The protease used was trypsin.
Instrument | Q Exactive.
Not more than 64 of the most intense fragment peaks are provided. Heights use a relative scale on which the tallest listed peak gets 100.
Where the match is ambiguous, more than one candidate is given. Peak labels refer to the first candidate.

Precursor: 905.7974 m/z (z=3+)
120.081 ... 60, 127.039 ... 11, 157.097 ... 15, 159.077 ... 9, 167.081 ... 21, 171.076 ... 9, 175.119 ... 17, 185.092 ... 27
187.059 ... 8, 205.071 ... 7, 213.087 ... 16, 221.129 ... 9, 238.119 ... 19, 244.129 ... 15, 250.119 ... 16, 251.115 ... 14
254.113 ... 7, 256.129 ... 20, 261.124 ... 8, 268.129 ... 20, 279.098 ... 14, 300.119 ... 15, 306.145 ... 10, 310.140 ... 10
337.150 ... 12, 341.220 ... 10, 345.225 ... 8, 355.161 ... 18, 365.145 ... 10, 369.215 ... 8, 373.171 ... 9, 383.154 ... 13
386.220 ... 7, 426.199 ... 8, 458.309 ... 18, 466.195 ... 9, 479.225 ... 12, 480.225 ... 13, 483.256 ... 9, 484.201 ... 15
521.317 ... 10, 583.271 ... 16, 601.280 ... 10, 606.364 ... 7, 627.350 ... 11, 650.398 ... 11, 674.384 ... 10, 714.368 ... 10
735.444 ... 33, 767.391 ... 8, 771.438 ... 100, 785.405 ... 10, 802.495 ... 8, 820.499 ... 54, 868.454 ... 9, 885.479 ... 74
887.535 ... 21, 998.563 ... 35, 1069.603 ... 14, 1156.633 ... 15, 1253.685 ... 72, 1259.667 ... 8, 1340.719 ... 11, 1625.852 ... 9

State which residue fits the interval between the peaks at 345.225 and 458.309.
For a gap of 113.084, the match is leucine or isoleucine (L/I), with residue mass 113.084.

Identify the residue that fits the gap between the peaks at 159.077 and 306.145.
The step is 147.068; phenylalanine (F) has residue mass 147.068 and matches it.

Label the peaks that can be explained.
* 175.119 = y1
* 345.225 = y3
* 458.309 = y4
* 674.384 = y6
* 771.438 = y7
* 386.220 = y7^2
* 885.479 = y8
* 998.563 = y9
* 1069.603 = y10
* 1156.633 = y11
* 1253.685 = y12
* 627.350 = y12^2
* 1340.719 = y13
* 1625.852 = y16
* 159.077 = b2
* 306.145 = b3
* 868.454 = y8-NH3
* 157.097 = int. PS-CO
* 167.081 = int. PS-H2O
* 185.092 = int. PS
* 213.087 = int. PD
* 238.119 = int. APS-H2O
* 256.129 = int. APS
* 300.119 = int. PDS
* 369.215 = int. LAPS
* 373.171 = int. PSTS
* 483.256 = int. PSAIN
* 601.280 = int. PDSTTV
* 120.081 = imm. F

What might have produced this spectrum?
SAFPDSTTVLAPSTSPSAINPSELAVR - 0.99

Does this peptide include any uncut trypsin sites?
No, none.